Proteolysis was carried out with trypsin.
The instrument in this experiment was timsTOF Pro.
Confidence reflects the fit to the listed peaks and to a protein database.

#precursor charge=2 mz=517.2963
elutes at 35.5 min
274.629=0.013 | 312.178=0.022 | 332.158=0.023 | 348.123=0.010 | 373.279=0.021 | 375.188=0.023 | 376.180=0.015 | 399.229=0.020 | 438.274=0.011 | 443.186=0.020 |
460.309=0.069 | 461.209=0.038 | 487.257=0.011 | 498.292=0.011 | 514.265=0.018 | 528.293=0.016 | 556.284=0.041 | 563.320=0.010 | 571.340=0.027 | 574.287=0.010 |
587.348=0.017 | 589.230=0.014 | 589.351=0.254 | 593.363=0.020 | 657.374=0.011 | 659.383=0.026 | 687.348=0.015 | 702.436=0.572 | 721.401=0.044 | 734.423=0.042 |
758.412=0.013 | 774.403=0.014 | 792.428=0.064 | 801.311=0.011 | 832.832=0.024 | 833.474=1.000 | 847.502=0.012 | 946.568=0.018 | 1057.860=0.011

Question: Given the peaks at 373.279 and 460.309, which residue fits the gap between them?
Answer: The gap equals 87.030 and corresponds to serine (S), which has a residue mass of 87.032.

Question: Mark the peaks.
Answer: 332.158 [b3]; 373.279 [y3]; 460.309 [y4]; 487.257 [internal LMIE]; 571.340 [y5-H2O]; 574.287 [b5]; 589.351 [y5]; 702.436 [y6]; 774.403 [b7]; 833.474 [y7]; 946.568 [y8]

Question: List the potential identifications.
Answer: SLMIESLLK (confident, 99%)

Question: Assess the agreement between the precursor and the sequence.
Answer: Calculated m/z: 517.3017; error: -10.5 ppm.

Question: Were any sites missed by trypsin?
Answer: No missed cleavages.

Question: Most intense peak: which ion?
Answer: Peak m/z 833.474 -> y7: the last 7 residues (MIESLLK), charge 1+.